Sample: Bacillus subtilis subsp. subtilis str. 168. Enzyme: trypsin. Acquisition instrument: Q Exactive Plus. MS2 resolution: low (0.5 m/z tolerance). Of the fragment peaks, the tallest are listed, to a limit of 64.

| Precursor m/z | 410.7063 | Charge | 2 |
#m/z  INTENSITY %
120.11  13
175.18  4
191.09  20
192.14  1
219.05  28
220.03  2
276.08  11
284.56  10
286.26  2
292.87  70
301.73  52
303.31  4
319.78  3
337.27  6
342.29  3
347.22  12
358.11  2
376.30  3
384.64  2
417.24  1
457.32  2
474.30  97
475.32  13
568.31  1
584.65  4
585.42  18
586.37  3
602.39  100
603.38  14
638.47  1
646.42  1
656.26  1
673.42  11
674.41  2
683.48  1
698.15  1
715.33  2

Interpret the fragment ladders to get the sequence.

Given a precursor m/z of 410.7063 and a charge of 2+, the neutral mass equals 819.398 Da.

y series from the C-terminal end, starting value H2O + H+ (19.018):
y1 175.18: +156.16 = R
y2 303.31: +128.13 = K/Q
y3 417.24: +113.93 = N
y4 474.30: +57.06 = G
y5 602.39: +128.09 = K/Q
y6 673.42: +71.03 = A
Last y ion to MH+: 146.99 = F

b fragments, read from the N-terminus, starting with one proton (1.007):
b2 219.05: +218.04 = a gap (could be A + F, or A + M(+15.99), or C + D, or M + S, in either order)
b3 347.22: +128.17 = K/Q

FAQGNQR is the matched peptide, and its calculated mass is 819.399 Da. The ladders do not distinguish K from Q.

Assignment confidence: 99%
Assigned peaks: 175.18 y1, 191.09 a2, 219.05 b2, 286.26 y2-NH3, 301.73 y5(2+), 303.31 y2, 337.27 y6(2+), 347.22 b3, 376.30 a4, 417.24 y3, 457.32 y4-NH3, 474.30 y4, 475.32 y4 M+1, 585.42 y5-NH3, 586.37 y5-NH3 M+1, 602.39 y5, 603.38 y5 M+1, 673.42 y6, 674.41 y6 M+1